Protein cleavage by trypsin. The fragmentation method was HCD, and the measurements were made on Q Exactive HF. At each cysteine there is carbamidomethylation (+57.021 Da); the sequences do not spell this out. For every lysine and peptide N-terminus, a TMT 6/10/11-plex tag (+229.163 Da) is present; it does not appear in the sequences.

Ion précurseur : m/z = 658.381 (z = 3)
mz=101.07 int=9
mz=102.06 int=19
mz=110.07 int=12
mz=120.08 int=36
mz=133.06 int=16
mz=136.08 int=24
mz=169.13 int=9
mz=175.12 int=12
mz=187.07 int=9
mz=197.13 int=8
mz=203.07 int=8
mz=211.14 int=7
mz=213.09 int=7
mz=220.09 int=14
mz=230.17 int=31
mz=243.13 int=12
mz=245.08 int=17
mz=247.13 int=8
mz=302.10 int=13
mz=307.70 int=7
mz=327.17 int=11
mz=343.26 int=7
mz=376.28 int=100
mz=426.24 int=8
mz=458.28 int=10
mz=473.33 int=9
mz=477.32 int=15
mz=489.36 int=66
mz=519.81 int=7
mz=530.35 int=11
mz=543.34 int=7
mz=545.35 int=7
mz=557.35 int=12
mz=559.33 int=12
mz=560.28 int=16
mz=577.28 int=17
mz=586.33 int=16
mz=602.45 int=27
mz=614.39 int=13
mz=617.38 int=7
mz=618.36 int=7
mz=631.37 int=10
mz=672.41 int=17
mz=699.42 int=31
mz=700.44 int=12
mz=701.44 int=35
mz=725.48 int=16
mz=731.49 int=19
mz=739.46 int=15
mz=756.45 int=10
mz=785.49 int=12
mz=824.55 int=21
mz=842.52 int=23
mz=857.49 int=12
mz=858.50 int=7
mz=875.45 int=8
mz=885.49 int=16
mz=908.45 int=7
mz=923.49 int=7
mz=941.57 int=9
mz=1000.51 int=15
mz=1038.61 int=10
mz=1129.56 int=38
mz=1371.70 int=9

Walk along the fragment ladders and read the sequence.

Precursor m/z 658.381, charge 3+, neutral mass 1972.121 Da.

y series | from C-terminus | start H2O + H+ (19.018):
y1 376.28: +357.26 = K(+229.16)
y2 489.36: +113.08 = L/I
y3 602.45: +113.09 = L/I
y4 731.49: +129.04 = E
How far from the last y ion to MH+? 1241.64 = an unread stretch

For the b series, read from the N-terminus and start from a proton (1.007):
b1 343.26: +342.25 = L/I with the terminal +229.16
b2 458.28: +115.02 = D
b3 586.33: +128.05 = Q
b4 699.42: +113.09 = L/I
b5 756.45: +57.03 = G
b6 885.49: +129.04 = E
b7 1000.51: +115.02 = D
b8 1129.56: +129.05 = E
b10 1371.70: +242.14 = possibly E + L/I
MH+ - H2O - last b ion: 583.42 = an unread stretch

The complement of y 731.49 lies 113.09 from b 1129.56: L/I

The peptide LDQIGEDELELLK is the match, with a theoretical mass of 1972.113 Da. The mass differences alone cannot distinguish L from I.

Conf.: 99%
Assignments: y1 (376.28), y2 (489.36), b8 (1129.56), whole tag (230.17), b4 (699.42), y3 (602.45), imm(E) (102.06), y4 (731.49), b3 (586.33), b6 (885.49), b7 (1000.51), int GED (302.10), a6 (857.49), b2 (458.28), b5 (756.45), imm(Q) (101.07), b10 (1371.70), b1 (343.26)